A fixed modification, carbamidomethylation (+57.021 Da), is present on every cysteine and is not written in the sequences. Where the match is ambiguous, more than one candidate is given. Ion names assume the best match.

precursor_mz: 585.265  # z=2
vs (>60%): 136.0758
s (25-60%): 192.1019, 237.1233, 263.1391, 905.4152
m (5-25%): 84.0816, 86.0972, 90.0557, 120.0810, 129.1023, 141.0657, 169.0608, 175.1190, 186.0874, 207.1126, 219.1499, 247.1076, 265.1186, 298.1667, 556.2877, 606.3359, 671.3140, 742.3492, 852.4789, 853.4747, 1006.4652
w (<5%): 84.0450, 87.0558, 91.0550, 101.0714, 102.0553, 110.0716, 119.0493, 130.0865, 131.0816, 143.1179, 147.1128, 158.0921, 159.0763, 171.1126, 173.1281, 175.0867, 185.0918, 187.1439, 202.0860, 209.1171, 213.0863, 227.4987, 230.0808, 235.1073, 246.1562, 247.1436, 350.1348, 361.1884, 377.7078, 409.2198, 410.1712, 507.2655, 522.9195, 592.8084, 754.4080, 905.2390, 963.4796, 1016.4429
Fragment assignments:
ion	m/z
imm(Y)	136.0758
a2	237.1233
y7	905.4152
y6	742.3492
y4	556.2877
y5	671.3140
y1	175.1190
imm(F)	120.0810
b2	265.1186
b2-H2O	247.1076
y8	1006.4652
int(YA-CO)	207.1126
int(YA)	235.1073
b3-H2O	410.1712
y2	246.1562
int(YAD)	350.1348
y3	409.2198
y1-NH3	158.0921
Candidates:
#1 YTYADFYAR, 0.99
Mods: none | Formula: C56H72N12O16 | Calculated mass: 1168.5189 Da | Share of listed intensity explained: 57% | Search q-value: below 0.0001 | Protein match: Medium-chain fatty acid--CoA ligase (alkK, Q1CYM5) | Position in protein: 41-49 | Species: Myxococcus xanthus | Measured neutral mass: 1168.515 Da | Order not shown by the fragments: none

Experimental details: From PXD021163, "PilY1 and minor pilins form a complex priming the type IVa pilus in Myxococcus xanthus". Sample from Myxococcus xanthus DK 1622. The sample: strain: DK1622 derivative. Proteolysis: trypsin. Instrument = Q Exactive.